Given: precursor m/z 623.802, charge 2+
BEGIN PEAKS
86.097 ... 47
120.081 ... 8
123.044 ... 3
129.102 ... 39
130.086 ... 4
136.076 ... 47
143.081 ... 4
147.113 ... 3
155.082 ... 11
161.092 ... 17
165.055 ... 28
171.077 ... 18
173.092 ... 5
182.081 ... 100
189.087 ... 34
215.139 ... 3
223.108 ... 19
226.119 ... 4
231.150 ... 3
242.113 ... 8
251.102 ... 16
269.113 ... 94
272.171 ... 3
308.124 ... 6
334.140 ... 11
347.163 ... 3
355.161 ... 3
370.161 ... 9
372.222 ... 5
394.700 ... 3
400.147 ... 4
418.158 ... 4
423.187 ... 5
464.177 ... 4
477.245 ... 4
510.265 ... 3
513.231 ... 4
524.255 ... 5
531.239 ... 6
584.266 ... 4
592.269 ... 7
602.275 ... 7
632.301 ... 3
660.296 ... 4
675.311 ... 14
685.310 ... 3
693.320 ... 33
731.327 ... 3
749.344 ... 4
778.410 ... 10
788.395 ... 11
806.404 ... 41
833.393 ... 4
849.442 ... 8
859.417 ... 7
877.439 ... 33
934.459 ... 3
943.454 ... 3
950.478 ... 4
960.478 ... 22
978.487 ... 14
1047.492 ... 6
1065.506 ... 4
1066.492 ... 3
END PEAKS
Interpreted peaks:
182.081 y1 +Y
269.113 y2 +S
370.161 y3 +T
477.245 b5
592.269 b6 +D
693.320 b7 +T
347.163 b7^2+
806.404 b8 +L
877.439 b9 +A
978.487 b10 +T
251.102 y2-H2O
423.187 y4-H2O
675.311 b7-H2O
788.395 b8-H2O
394.700 b8-H2O^2+
960.478 b10-H2O
524.255 b11-H2O^2+
778.410 a8
849.442 a9
155.082 AT-H2O internal
161.092 TS-CO internal
171.077 TS-H2O internal
173.092 AT internal
189.087 TS internal
215.139 TL internal
86.097 imm L/I
120.081 imm F
136.076 imm Y
Potential peptides: {"KFGGSDTLATSY": 0.99}
Chemical formula: C55H83N13O20
Calculated monoisotopic mass: 1245.5877 Da
Matched intensity: 73%
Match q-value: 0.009
Species: Pseudoramibacter alactolyticus
Neutral mass: 1245.589 Da
Specificity: one end was not made by the enzyme
Residues whose order the peaks leave open: K1-S5

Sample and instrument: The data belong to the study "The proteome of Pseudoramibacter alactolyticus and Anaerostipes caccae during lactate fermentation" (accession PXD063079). The study's record names Anaerostipes caccae and Pseudoramibacter alactolyticus. Proteomics of the chain-elongating bacteria Pseudoramibacter alactolyticus and Anaerostipes caccae grown on lactate with added acetate. For P. alactolyticus, the effect of leaving out acetate on the soluble proteome was also tested by comparing cultures grown on lactate with and without acetate. Experimental condition: material: cells; time: mid-exponential phase. Digestion was done with trypsin. Fragmentation by HCD; spectra measured on Q Exactive.